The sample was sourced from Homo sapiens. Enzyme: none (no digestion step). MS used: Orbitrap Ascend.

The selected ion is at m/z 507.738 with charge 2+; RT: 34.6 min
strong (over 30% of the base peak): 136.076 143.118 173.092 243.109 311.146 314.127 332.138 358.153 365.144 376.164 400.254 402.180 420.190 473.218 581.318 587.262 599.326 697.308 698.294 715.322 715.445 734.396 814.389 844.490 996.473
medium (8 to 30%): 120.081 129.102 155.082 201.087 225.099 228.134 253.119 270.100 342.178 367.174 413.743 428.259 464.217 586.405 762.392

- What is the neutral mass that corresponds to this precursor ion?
  Result 1013.461 Da; calc: (m/z − 1.00728) × 2.

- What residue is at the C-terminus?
  H, that is, histidine.

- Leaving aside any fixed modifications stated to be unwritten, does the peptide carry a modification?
  None.

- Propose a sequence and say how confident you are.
  EAVQNMVSH
Confidence: 0.99
Other candidates: none found

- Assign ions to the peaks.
  y2 243.11; y3 342.18; y4 473.22; y5 587.26; y6 715.32; y7 814.39; b2 201.09; y2-H2O 225.10; y6-H2O 697.31; y6-NH3 698.29; a2 173.09

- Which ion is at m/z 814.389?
  The peak at m/z 814.389 comes from y7, that is, the last 7 residues (VQNMVSH), charge 1+.

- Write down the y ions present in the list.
  y2, y3, y4, y5, y6 and y7.

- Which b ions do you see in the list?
  b2.